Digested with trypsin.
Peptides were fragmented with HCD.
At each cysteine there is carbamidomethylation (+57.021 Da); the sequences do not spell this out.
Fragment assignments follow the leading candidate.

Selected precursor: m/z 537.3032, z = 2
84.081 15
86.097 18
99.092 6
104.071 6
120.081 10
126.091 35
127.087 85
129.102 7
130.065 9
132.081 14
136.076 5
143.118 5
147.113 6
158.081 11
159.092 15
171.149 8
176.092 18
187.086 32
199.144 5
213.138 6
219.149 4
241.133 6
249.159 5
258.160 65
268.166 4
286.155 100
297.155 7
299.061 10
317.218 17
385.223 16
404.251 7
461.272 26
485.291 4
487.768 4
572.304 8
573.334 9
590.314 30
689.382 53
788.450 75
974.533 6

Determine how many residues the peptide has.
Residues: 9.

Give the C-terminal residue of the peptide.
The residue is lysine (K).

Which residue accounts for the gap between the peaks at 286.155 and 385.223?
They sit 99.068 apart, and that matches valine (V) (residue mass 99.068).

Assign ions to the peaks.
y1 +K = 147.11 | y2 +K[+42.0106] = 317.22 | y3 +S = 404.25 | y4 +G = 461.27 | y5 +E = 590.31 | y6 +V = 689.38 | y7 +V = 788.45 | y8 +W = 974.53 | y8 2+ = 487.77 | b2 +VW = 286.16 | b3 +V = 385.22 | y1-H2O = 129.10 | y5-H2O = 572.30 | a2 = 258.16 | VV-CO internal = 171.15 | VV internal = 199.14 | imm K-NH3 = 84.08 | imm K(ac)-NH3 = 126.09 | imm K(ac) = 143.12 | imm W = 159.09

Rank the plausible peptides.
1) VWVVEGSK[+42.0106]K (prob. 90%)

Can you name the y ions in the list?
y1, y2, y3, y4, y5, y6, y7 and y8.